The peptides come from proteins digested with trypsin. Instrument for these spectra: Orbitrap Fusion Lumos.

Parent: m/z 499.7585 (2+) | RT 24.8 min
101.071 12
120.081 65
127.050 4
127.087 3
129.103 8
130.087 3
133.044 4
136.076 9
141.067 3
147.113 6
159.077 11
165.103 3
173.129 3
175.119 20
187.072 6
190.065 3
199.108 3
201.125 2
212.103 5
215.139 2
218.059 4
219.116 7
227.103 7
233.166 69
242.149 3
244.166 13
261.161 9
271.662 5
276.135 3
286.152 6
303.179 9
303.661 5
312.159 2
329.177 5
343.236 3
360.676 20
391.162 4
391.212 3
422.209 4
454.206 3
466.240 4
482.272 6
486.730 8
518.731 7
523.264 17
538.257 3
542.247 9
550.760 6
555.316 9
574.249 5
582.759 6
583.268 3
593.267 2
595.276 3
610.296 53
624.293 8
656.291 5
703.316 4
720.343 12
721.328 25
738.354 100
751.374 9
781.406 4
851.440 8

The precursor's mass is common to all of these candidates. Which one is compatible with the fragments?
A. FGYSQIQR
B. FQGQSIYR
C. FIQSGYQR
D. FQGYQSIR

C
For the b and y ions, the match counts are 3 for A, 3 for B, 8 for C and 3 for D.

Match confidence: confident, 99%
Annotation:
* 175.12 = y1
* 303.18 = y2
* 466.24 = y3
* 523.26 = y4
* 610.30 = y5
* 738.35 = y6
* 851.44 = y7
* 261.16 = b2
* 286.15 = y2-NH3
* 593.27 = y5-NH3
* 720.34 = y6-H2O
* 721.33 = y6-NH3
* 360.68 = y6-H2O++
* 233.17 = a2
* 242.15 = int IQ
* 101.07 = Q immonium
* 120.08 = F immonium
* 136.08 = Y immonium